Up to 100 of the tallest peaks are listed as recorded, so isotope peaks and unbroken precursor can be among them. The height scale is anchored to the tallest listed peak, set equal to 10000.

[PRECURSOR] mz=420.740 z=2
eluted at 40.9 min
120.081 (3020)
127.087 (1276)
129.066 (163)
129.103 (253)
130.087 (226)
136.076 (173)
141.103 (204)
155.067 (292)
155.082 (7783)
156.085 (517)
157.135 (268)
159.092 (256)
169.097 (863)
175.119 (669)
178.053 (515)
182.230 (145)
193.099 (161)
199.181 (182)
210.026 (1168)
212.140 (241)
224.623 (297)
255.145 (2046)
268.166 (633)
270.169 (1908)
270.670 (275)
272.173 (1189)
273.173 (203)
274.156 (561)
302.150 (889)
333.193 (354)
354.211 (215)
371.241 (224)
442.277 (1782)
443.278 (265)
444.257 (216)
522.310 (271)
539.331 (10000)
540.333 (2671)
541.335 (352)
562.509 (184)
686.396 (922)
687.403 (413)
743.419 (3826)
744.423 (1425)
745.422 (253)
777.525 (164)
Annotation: 175.119 y1; 272.173 y2; 371.241 y3; 442.277 y4; 539.331 y5; 270.169 y5^2+; 686.396 y6; 743.419 y7; 155.082 b2; 302.150 b3; 255.145 y2-NH3; 354.211 y3-NH3; 127.087 a2; 274.156 a3; 141.103 int(PA-CO); 169.097 int(PA); 268.166 int(PAV); 120.081 immonium F; 156.085 b2 13C; 270.670 y5^2+ 13C; 273.173 y2 13C; 443.278 y4 13C; 540.333 y5 13C; 541.335 y5 13C2; 687.403 y6 13C; 744.423 y7 13C; 745.422 y7 13C2
Suggested sequence: PGFPAVPR
Confidence in the match: 99%
Close rivals: none close
PTMs: none | Monoisotopic mass: 839.4654 Da | Cleavages seen: 7 of 7 | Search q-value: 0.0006 | Protein match: Perilipin-1 (PLIN1, O60240) | Taxon: Homo sapiens

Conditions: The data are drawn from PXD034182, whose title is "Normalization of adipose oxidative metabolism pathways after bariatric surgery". organism=Homo sapiens. Conditions of this sample: material: subcutaneous abdominal adipose tissue; clinical group: morbid obesity; time: baseline (at surgery). The peptides come from proteins digested with trypsin. Setup: Q Exactive HF, HCD.